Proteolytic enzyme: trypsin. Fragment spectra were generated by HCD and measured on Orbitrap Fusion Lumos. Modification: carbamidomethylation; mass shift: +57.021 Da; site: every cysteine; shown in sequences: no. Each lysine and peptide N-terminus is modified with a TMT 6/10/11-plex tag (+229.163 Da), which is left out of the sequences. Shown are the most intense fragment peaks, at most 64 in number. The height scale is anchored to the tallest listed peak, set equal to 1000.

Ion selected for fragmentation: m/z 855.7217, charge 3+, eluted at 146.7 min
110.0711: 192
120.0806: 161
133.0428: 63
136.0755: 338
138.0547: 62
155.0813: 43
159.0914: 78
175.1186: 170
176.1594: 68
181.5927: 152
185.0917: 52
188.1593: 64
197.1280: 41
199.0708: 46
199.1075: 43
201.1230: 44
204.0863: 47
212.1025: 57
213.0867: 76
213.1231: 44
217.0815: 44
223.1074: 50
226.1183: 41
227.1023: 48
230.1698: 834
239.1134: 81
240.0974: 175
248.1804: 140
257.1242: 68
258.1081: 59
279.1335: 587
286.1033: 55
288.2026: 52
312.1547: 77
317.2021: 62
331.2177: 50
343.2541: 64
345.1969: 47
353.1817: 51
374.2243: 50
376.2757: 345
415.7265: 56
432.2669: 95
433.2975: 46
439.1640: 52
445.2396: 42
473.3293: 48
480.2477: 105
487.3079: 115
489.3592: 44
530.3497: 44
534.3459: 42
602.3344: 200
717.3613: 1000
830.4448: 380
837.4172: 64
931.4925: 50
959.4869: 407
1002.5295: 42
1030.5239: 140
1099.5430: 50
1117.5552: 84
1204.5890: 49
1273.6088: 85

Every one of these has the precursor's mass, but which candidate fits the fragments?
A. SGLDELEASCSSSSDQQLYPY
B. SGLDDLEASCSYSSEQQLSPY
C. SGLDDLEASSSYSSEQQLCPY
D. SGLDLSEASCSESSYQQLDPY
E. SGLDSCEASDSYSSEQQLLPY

Pick C, SGLDDLEASSSYSSEQQLCPY. b and y ions that find a matching peak: 5 for A, 10 for B, 12 for C, 7 for D and 5 for E.

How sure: 99%
Fragment matches:
* 133.0428 = Imm-C(cam)
* 136.0755 = Imm-Y
* 199.0708 = int SE-18
* 217.0815 = int SE
* 230.1698 = tag ion
* 240.0974 = int EQ-18
* 257.1242 = int QQ
* 258.1081 = int EQ
* 279.1335 = y2
* 317.2021 = b1
* 374.2243 = b2
* 439.1640 = y3
* 487.3079 = b3
* 602.3344 = b4
* 717.3613 = b5
* 830.4448 = b6
* 931.4925 = a7
* 959.4869 = b7
* 1002.5295 = a8
* 1030.5239 = b8
* 1099.5430 = b9-18
* 1117.5552 = b9
* 1204.5890 = b10
* 1273.6088 = b11-18